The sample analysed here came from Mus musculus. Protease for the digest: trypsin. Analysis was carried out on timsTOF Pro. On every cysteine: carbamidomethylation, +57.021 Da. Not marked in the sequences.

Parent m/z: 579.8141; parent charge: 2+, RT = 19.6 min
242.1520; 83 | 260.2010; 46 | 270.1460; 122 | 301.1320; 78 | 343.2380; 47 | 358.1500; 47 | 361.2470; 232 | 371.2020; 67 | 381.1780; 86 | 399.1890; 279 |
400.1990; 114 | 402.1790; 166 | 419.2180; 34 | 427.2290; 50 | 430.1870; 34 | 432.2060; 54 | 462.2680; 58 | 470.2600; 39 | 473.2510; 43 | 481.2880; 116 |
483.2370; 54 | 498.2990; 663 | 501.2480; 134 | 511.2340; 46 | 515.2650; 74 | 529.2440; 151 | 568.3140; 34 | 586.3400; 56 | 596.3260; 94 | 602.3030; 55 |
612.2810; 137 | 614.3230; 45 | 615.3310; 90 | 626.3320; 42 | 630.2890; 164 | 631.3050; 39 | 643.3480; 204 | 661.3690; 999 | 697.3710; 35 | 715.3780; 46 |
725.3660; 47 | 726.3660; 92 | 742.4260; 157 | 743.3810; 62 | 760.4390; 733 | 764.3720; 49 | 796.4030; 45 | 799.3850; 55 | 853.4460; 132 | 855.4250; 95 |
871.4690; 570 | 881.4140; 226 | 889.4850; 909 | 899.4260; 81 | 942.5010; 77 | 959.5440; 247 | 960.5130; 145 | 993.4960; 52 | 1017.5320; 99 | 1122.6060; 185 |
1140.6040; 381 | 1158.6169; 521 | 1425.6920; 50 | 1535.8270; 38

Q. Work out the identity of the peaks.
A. 242.1520: a3; 260.2010: y2; 270.1460: b3; 301.1320: int(YH); 343.2380: y3-H2O; 361.2470: y3; 381.1780: b4-H2O; 399.1890: b4; 400.1990: int(VYH); 402.1790: int(YHT); 498.2990: y4; 501.2480: int(VYHT); 515.2650: int(YHTL); 529.2440: int(EVYH); 643.3480: y5-H2O; 661.3690: y5; 742.4260: y6-H2O; 760.4390: y6; 871.4690: y7-H2O; 881.4140: b8-H2O; 889.4850: y7; 899.4260: b8; 942.5010: y8-H2O; 960.5130: y8; 1017.5320: y9; 1158.6169: prec

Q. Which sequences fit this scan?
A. (+27.99)-LGAEVYHTLK, highly likely

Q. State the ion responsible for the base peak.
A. m/z: 661.3690 | Ion: y5 | Description: the last 5 residues (YHTLK), charge 1+

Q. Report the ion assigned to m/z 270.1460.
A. The peak at m/z 270.1460 comes from b3, that is, the first 3 residues (LGA), charge 1+.

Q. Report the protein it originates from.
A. Gamma-enolase (Eno2, P17183), residues 184 to 193.

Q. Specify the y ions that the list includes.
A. y2, y3, y4, y5, y6, y7, y8 and y9.